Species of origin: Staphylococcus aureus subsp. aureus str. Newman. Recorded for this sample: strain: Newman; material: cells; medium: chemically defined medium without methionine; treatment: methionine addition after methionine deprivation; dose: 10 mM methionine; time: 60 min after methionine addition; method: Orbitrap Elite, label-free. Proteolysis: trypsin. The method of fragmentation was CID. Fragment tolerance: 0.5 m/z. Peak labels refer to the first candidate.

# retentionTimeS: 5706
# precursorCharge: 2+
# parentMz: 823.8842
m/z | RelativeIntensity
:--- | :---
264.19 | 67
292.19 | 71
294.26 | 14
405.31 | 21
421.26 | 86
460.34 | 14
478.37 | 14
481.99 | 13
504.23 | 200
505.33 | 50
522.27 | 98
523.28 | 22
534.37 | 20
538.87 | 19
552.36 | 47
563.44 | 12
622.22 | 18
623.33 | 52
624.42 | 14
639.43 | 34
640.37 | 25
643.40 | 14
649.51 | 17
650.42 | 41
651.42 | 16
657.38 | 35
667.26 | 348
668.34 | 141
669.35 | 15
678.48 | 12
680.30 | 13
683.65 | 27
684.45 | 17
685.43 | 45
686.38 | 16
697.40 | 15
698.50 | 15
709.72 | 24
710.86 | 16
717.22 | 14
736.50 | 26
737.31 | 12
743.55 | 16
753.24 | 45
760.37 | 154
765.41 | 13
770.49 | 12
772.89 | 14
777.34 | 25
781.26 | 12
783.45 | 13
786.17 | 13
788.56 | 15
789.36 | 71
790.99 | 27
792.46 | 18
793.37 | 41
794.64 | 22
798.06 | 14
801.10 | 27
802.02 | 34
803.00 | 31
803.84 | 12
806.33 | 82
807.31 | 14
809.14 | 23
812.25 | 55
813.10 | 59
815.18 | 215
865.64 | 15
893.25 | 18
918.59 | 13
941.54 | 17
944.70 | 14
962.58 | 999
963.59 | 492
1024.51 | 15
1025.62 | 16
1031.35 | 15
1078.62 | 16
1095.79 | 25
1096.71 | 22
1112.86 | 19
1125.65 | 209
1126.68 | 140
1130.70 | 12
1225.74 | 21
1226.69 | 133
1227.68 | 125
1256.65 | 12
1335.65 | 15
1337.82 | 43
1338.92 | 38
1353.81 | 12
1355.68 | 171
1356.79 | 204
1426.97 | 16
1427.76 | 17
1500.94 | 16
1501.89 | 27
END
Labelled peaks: 552.36: y4; 623.33: y5 +A; 736.50: y6 +L; 962.58: y8 +PE; 1125.65: y9 +Y; 1226.69: y10 +T; 1355.68: y11 +E; 292.19: b2 +(+57.02)-YA; 421.26: b3 +E; 522.27: b4 +T; 685.43: b5 +Y; 405.31: y3-H2O; 1337.82: y11-H2O; 504.23: b4-H2O; 667.26: b5-H2O; 264.19: a2; 657.38: a5; 815.18: precursor-H2O 2+; 523.28: b4 13C; 624.42: y5 13C; 668.34: b5-H2O 13C; 686.38: b5 13C; 737.31: y6 13C; 963.59: y8 13C; 1126.68: y9 13C; 1227.68: y10 13C; 1338.92: y11-H2O 13C
Matches: {"(+57.02)-YAETYPELAEEFK": "80%"}
Measured neutral mass: 1645.754 Da